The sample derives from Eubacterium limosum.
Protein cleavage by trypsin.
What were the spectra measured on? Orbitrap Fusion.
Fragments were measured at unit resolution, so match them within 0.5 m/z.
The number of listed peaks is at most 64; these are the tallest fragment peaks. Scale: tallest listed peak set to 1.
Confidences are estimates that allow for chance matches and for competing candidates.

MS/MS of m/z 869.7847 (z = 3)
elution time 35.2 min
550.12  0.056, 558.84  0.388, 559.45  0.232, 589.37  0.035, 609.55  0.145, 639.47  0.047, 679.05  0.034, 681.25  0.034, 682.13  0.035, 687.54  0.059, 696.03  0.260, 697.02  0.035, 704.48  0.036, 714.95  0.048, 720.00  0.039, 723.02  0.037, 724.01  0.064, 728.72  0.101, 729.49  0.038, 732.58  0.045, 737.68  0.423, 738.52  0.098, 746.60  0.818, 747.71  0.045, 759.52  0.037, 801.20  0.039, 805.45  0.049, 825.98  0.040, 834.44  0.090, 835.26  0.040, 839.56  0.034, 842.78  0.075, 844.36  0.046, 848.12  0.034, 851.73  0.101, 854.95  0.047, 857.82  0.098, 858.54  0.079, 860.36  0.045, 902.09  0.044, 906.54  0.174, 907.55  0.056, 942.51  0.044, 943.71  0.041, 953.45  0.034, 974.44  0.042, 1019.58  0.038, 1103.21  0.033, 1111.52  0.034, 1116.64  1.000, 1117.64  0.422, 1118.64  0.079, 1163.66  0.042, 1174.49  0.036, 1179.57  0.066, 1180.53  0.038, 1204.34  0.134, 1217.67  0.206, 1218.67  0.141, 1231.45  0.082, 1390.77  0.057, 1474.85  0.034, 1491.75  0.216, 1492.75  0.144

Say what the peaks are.
- y5, 589.37
- y6, 704.48
- y7, 805.45
- y8, 906.54
- y9, 1019.58
- y10, 1116.64
- y10(2+), 558.84
- y11, 1217.67
- y11(2+), 609.55
- y13(2+), 723.02
- y19(2+), 1103.21
- y21(2+), 1204.34
- b10, 1163.66
- b11(2+), 639.47
- b12, 1390.77
- b12(2+), 696.03
- b13, 1491.75
- b13(2+), 746.60
- b15(2+), 851.73
- b22(2+), 1231.45
- b13-H2O(2+), 737.68
- y8 iso1, 907.55
- y10 iso1, 1117.64
- y11 iso1, 1218.67
- b13 iso1, 1492.75

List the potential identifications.
TVSDFKQELDNLTPITTDTDILK
Confidence: 99%

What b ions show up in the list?
b10, b11, b12, b13, b15 and b22.

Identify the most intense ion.
The m/z 1116.64 peak is y10, meaning the last 10 residues (PITTDTDILK), charge 1+.

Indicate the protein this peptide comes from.
Uncharacterized protein (PTZ04_20785, A0ABT5UXY8), residues 372 to 394; number of other genes with the same peptide: 2.